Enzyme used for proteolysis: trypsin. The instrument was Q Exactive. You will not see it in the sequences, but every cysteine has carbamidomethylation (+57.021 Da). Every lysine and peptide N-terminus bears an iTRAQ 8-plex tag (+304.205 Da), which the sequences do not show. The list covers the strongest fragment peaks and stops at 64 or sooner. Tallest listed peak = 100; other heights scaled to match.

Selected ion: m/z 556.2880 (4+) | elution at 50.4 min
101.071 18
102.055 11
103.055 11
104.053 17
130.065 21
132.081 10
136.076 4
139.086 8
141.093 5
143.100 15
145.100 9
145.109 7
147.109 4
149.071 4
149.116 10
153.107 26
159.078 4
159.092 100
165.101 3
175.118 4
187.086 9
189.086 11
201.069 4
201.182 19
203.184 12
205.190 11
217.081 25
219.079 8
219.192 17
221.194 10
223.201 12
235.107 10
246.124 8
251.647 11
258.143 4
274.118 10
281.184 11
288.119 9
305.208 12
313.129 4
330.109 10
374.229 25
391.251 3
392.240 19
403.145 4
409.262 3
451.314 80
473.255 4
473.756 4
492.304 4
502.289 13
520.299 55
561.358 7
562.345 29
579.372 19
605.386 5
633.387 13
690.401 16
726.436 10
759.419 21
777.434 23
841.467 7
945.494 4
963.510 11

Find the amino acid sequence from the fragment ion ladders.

Taking the precursor at m/z 556.2880 with its charge of 4+, we get a neutral mass of 2221.123 Da.

We read the y series from the C-terminus, starting from water plus a proton (19.018):
y1 451.314: +432.296 = K(+304.21)
y2 579.372: +128.058 = Q
y3 726.436: +147.064 = F
y4 841.467: +115.031 = D
Between the last y ion and the whole peptide (MH+): 1380.66 = residues not identified by this step

The b series is read from the N-terminus and starts from a proton (1.007):
b1 392.240: +391.233 = S with the terminal +304.21
b2 520.299: +128.059 = Q
b3 633.387: +113.088 = L/I
b4 690.401: +57.014 = G
b5 777.434: +87.033 = S
b6 963.510: +186.076 = W

From b 963.510, y 841.467 and the neutral mass: 418.16 = residues not identified by this step

These steps get as far as SQLGSW[418.16]DFQK, leaving the gaps open. Mass does not tell L from I, so L stands for either.

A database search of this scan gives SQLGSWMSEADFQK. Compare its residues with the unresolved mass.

MSEA weighs 418.152, for the gap of 418.16.
The peptide's calculated mass is 2221.130 Da.

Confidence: confident
Fragment matches:
101.071 → imm Q
102.055 → imm E
104.053 → imm M
159.092 → imm W
189.086 → internal-SE-CO
201.069 → internal-MS-H2O
217.081 → internal-SE
219.079 → internal-MS
246.124 → internal-SW-CO
258.143 → internal-LGS
274.118 → internal-SW
305.208 → intact tag
392.240 → b1
403.145 → internal-SEAD
451.314 → y1
492.304 → a2
502.289 → b2-H2O
520.299 → b2
561.358 → y2-H2O
562.345 → y2-NH3
579.372 → y2
605.386 → a3
633.387 → b3
690.401 → b4
726.436 → y3
759.419 → b5-H2O
777.434 → b5
841.467 → y4
945.494 → b6-H2O
963.510 → b6